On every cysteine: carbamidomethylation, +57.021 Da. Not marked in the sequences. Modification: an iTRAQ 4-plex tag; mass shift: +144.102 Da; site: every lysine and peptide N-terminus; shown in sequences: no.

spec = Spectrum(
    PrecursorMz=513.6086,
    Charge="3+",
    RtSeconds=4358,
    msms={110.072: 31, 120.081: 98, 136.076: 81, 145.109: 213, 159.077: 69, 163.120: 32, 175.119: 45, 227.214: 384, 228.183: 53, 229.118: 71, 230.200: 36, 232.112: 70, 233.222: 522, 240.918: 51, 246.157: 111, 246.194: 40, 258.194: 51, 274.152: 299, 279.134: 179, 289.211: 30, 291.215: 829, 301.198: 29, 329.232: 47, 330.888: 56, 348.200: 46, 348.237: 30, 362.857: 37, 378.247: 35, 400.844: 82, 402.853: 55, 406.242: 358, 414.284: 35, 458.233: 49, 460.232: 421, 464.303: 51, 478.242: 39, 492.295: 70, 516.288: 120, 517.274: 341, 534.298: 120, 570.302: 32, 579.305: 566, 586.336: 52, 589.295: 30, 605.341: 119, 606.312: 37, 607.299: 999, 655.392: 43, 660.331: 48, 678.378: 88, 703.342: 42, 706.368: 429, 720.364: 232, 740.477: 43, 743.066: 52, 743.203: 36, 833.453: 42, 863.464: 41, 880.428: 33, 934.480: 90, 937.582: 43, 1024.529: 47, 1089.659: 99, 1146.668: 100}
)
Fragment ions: 291.215 is y1 +K; 406.242 is y2 +D; 534.298 is y3 +Q; 605.341 is y4 +A; 720.364 is y5 +D; 833.453 is y6 +I; 274.152 is b1 +E; 460.232 is b2 +W; 607.299 is b3 +F; 706.368 is b4 +V; 934.480 is b6 +ID; 516.288 is y3-H2O; 517.274 is y3-NH3; 703.342 is y5-NH3; 589.295 is b3-H2O; 246.157 is a1; 579.305 is a3; 678.378 is a4; 229.118 is internal ID; 120.081 is F immonium; 145.109 is cleaved tag
Best match: EWFVIDAQDK
Confidence: almost certain, 99%
Modifications: only the fixed ones
Precursor error: +1.3 ppm
Backbone bonds with an ion: 9 of 9
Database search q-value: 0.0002
Protein: Large ribosomal subunit protein uL13 (rplM, Q5F5A5)
Protein positions: 14-23
Measured neutral mass: 1537.804 Da
Order not fixed by the main ion series: none

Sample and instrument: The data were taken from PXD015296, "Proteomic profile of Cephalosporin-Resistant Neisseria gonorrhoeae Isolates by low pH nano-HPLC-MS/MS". The sample originates from Neisseria gonorrhoeae. Sample details: material: cells; medium: GC agar; time: 20 h growth; extract: whole-cell lysate, tryptic peptides; itraq channels: reference strain ATCC 49226 (114) and three cephalosporin-resistant clinical isolates (115, 116, 117). Enzymatic digestion was performed using trypsin. MS instrument: Q Exactive.